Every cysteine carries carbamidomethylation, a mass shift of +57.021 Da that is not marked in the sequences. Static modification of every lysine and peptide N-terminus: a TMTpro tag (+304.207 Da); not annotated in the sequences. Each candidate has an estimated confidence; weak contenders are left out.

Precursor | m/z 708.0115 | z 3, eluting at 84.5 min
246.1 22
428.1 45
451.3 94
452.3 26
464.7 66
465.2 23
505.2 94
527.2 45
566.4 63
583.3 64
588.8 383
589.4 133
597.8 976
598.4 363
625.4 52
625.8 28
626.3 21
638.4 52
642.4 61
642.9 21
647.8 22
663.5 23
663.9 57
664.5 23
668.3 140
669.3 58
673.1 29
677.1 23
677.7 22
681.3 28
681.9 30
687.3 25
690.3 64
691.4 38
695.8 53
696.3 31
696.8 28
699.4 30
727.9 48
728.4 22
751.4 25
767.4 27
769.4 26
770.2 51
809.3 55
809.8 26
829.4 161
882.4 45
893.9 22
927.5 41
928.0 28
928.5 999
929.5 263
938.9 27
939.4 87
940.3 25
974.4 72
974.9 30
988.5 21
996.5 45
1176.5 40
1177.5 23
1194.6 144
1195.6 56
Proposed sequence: FFDDVPTGGDVYCVAR, high
Backbone bonds with an ion: 10 of 15 | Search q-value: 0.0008 | Organism: Streptomyces formicae | Cleavage: one end was not made by the enzyme | Residues whose order the peaks leave open: F1-D4, P6-T7, C13-V14
Assigned peaks: y2 (246.1); y4 (505.2); y5 (668.3); y6 (767.4); y7 (882.4); y8 (939.4); y9 (996.5); y11 (1194.6); y11²⁺ (597.8); b4 (829.4); b5 (928.5); b11²⁺ (727.9); b14²⁺ (938.9); b15²⁺ (974.4); y11-H2O (1176.5); y11-H2O²⁺ (588.8); b5 M+1 (929.5); y8 M+1 (940.3); y11-H2O M+1 (1177.5); y11 M+1 (1195.6)

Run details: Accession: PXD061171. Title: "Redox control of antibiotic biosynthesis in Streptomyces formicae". The sample was taken from Streptomyces formicae. Sample details: material: whole-cell biomass; medium: SFM agar; time: 5 days growth. Cleaved with trypsin. Fragmentation: CID; instrument: Orbitrap Eclipse. Fragments were measured at unit resolution, so match them within 0.5 m/z.